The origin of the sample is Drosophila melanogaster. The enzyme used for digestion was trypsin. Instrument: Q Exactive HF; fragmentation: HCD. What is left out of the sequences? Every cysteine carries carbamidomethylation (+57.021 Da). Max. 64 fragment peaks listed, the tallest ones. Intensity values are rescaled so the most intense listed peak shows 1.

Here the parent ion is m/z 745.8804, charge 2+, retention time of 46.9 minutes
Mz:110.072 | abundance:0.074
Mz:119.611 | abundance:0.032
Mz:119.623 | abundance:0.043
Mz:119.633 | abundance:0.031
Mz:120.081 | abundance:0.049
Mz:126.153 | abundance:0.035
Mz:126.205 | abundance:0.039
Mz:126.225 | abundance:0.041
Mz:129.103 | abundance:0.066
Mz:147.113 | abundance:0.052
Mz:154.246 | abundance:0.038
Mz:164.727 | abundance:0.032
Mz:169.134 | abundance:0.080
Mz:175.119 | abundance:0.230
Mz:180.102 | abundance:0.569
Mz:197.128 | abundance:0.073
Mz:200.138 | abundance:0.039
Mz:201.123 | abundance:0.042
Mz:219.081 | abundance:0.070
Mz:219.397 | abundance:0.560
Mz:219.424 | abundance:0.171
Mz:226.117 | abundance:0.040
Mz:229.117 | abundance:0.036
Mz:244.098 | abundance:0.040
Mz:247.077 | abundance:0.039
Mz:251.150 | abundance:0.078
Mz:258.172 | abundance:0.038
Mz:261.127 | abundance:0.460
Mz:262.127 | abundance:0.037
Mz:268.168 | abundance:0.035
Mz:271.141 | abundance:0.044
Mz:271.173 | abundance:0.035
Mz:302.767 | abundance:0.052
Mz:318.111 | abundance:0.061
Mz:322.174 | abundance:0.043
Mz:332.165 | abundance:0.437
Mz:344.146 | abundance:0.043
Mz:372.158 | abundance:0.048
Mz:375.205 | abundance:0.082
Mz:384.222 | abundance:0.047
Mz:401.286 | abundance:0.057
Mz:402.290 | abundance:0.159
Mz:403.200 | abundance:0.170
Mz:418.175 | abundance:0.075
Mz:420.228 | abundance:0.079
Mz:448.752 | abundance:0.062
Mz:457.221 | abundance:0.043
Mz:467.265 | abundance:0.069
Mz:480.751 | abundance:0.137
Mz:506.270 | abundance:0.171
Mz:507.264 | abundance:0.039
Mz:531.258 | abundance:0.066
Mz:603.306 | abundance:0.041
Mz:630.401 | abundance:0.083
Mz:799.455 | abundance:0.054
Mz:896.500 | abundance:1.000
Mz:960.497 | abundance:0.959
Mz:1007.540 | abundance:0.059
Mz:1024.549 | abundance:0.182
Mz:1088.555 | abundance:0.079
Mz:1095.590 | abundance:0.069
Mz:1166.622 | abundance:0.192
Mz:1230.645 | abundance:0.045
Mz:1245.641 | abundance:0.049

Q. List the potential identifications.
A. LM(ox)AAQPPIM(ox)PAYR
Conf.: almost certain

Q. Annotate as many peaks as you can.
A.
896.500 y8-CH4SO
960.497 y8
261.127 b2
332.165 b3
175.119 y1
506.270 y4
403.200 b4
480.751 y8++
375.205 a4
1088.555 y9
418.175 int. M(ox)AAQ
197.128 b2-CH4SO
1095.590 y10-CH4SO
531.258 b5
448.752 y8-CH4SO++
271.141 int. AAQ
268.168 b3-CH4SO

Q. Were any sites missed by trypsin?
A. The peptide contains none.

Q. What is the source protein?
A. LD43650p (Mtch, Q9V3Y4), residues 257 to 269.

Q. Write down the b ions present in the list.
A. b2, b3, b4 and b5.